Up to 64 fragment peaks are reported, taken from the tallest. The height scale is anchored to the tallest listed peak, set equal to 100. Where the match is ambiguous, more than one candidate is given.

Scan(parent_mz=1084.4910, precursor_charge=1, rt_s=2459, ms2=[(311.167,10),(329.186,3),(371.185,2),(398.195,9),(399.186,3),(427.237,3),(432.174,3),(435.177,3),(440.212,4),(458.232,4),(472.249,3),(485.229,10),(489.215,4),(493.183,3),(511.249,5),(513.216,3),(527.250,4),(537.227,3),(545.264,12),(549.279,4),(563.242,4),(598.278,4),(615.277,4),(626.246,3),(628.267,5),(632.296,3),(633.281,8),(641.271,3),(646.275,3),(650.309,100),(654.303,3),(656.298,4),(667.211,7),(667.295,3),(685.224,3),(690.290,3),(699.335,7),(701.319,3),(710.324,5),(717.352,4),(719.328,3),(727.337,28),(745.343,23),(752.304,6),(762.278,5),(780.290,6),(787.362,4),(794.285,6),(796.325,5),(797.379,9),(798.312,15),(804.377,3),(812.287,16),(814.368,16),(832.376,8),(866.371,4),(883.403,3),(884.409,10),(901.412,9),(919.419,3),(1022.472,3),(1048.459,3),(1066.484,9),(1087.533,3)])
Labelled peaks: 311.167: internal-PNV; 398.195: internal-PNVS; 435.177: b4; 458.232: internal-FPNV; 485.229: internal-PNVSS; 628.267: b6-H2O; 632.296: y6-H2O; 633.281: y6-NH3; 646.275: b6; 650.309: y6; 717.352: a7; 727.337: b7-H2O; 745.343: b7; 797.379: y7; 804.377: a8; 814.368: b8-H2O; 832.376: b8; 884.409: y8; 901.412: b9-H2O; 919.419: b9; 1066.484: precursor-H2O
Sequence: EASFPNVSSF
Confidence: high, 99%
PTMs: none
Molecular formula: C49H69N11O17
Monoisotopic mass: 1083.4873 Da
Precursor mass error: -3.3 ppm
Species: Homo sapiens
Observed mass: 1083.484 Da
Residues the ladder does not order: E1-A2, P5-N6

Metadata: This sample is of Homo sapiens origin. Sample details: material: pleural effusion cells; clinical group: epithelioid malignant pleural mesothelioma; extract: HLA class I peptides (W6/32 immunoprecipitation). Prep note: protease digestion skipped. MS used: Bruker Daltonics timsTOF series.